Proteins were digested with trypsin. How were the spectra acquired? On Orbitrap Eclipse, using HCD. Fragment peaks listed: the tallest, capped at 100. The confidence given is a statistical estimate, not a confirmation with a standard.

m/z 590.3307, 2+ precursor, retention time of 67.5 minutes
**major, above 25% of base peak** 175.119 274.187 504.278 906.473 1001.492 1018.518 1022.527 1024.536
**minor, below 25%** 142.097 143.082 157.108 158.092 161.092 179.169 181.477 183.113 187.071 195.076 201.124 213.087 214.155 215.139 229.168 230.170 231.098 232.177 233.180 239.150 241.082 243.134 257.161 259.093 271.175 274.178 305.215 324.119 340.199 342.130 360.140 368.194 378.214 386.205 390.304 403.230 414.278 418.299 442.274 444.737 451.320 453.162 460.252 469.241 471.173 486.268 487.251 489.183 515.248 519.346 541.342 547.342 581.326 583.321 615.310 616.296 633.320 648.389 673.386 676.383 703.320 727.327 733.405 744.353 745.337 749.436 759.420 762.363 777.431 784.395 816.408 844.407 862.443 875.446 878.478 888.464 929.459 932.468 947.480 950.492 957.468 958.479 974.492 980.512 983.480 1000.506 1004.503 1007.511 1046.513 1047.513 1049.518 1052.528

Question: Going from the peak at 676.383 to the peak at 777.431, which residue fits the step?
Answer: The gap amounts to 101.048; the matching residue is threonine (T) at residue mass 101.048.

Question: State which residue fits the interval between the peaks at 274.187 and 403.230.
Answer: With a residue mass of 129.043, glutamate (E) matches the gap of 129.043.

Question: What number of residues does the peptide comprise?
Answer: Residue count: 7.

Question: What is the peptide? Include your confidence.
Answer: (+304.21)-LEETEVR (confidence 99%)

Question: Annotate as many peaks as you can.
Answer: 157.11 is y1-H2O, 158.09 is y1-NH3, 175.12 is y1, 213.09 is int ET-H2O, 231.10 is int ET, 241.08 is int EE-H2O, 257.16 is y2-NH3, 259.09 is int EE, 274.19 is y2, 305.22 is intact tag, 342.13 is int EET-H2O, 360.14 is int EET, 386.21 is y3-NH3, 390.30 is a1, 403.23 is y3, 418.30 is b1, 486.27 is y4-H2O, 487.25 is y4-NH3, 489.18 is int EETE, 504.28 is y4, 519.35 is a2, 547.34 is b2, 581.33 is precursor-H2O++, 615.31 is y5-H2O, 616.30 is y5-NH3, 633.32 is y5, 648.39 is a3, 676.38 is b3, 744.35 is y6-H2O, 745.34 is y6-NH3, 749.44 is a4, 759.42 is b4-H2O, 762.36 is y6, 777.43 is b4, 878.48 is a5, 888.46 is b5-H2O, 906.47 is b5

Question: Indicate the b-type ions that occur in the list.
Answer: b1, b2, b3, b4 and b5.

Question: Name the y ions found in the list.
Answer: y1, y2, y3, y4, y5 and y6.